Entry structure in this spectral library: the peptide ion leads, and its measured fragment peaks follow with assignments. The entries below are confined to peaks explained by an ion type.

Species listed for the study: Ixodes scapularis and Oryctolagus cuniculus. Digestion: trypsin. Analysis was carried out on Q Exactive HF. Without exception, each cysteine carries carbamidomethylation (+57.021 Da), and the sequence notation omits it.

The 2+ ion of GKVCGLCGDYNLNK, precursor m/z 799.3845
129.1032 100 y1-H2O
130.0871 10 y1-NH3
136.0761 21 immonium Y
147.1135 22 y1
169.0971 7 b2-NH3
186.1250 61 b2
244.1313 8 y2-NH3
261.1573 42 y2
267.1831 48 b3-H2O
285.1944 43 b3
317.1281 10 internal-VCG
331.1442 22 internal-CGL
374.2403 7 y3
445.2256 11 b4
488.2860 11 y4
615.3262 10 b6
651.3430 42 y5
823.3979 33 y7
983.4243 40 y8
1153.5516 48 y10
1224.5167 9 b11
1296.5403 10 y11-NH3
1313.5774 38 y11
1412.6312 11 y12
Assignment confidence: 0.99

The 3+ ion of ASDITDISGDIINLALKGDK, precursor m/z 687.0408
147.1138 18 y1
159.0777 12 b2
173.1298 20 internal-IS-CO
187.1457 10 internal-IT-CO
201.1250 92 internal-IS
203.0678 8 internal-SD
215.1404 9 internal-IT
217.0836 28 internal-TD
229.1192 24 internal-DI
256.0947 80 b3-H2O
260.0885 11 internal-SGD
274.1054 100 b3
299.1732 8 internal-NLA
319.1638 39 y3
330.1675 30 internal-DIT
359.1954 55 a4
373.1733 24 internal-DISG
387.1930 17 b4
445.1978 18 internal-DITD
447.2580 22 y4
560.3425 28 y5
628.8687 30 y12^2+
631.3839 38 y6
672.3868 50 y13^2+
728.9267 49 y14^2+
786.4420 46 y15^2+
836.9712 71 y16^2+
837.4656 81 y16^2+ iso1
841.4860 10 y8-NH3
858.5105 68 y8
893.5007 10 y17^2+
971.5967 53 y9
1084.6814 23 y10
1199.7078 10 y11
1256.7247 35 y12
1343.7662 64 y13
Assignment confidence: 0.99

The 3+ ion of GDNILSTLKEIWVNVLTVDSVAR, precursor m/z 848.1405
175.1203 5 y1
186.1250 4 internal-VN-CO
214.1201 16 internal-VN
287.1003 10 b3
372.1894 10 a4
400.1866 12 b4
432.2579 30 y4
496.2462 3 b5-NH3
513.2673 3 b5
528.2865 4 internal-EIWV
547.2884 31 y5
646.3589 29 y6
735.4093 5 b13^2+
747.4046 75 y7
842.4714 12 parent-NH3^3+
860.4902 100 y8
959.5596 18 y9
1056.5769 4 y10-NH3
1071.5823 13 b10
1073.6018 31 y10
1172.6666 4 y11
1184.6533 17 b11
1370.7383 4 b12
Assignment confidence: 0.99

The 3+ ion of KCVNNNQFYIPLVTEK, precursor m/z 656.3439
136.0767 48 immonium Y
147.1138 18 y1
343.7084 10 y6^2+
365.6692 12 b6^2+
377.2052 22 y3
476.2738 12 y4
686.4130 100 y6
790.4117 34 y13^2+
799.4934 18 y7
837.4225 10 b14-H2O^2+
840.3852 11 b7-H2O
962.5701 24 y8
1005.4611 14 b8
Assignment confidence: 0.99

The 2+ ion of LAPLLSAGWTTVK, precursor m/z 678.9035
129.1034 55 y1-H2O
130.0872 18 y1-NH3
147.1140 21 y1
157.1345 24 a2
185.1299 15 b2
282.1832 14 b3
347.2314 13 y3
395.2693 16 b4
448.2796 13 y4
586.8420 25 y11^2+
691.3824 46 y6
762.4226 23 y7
849.4507 95 y8
962.5381 100 y9
1075.6166 15 y10
Assignment confidence: 0.99

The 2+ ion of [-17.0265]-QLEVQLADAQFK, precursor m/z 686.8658
101.0716 13 immonium Q
102.0559 35 immonium E
120.0818 51 immonium F
129.1033 29 y1-H2O
130.0875 14 y1-NH3
147.1141 23 y1
187.0720 8 internal-AD
197.1299 45 a2
200.1401 18 internal-VQ-CO
201.1252 25 internal-EV-CO
211.1087 13 internal-EV-H2O
225.1249 46 b2
228.1358 53 internal-VQ
229.1201 21 internal-EV
294.1832 31 y2
326.1727 16 a3
354.1682 100 b3
405.2198 9 y3-NH3
425.2433 23 a4
451.7444 19 y8-H2O^2+
453.2383 39 b4
493.2825 34 y4
581.2944 12 b5
608.3078 29 y5
679.3458 71 y6
694.3780 13 b6
792.4274 51 y7
903.4637 23 y8-NH3
920.4825 13 y8
Assignment confidence: 0.99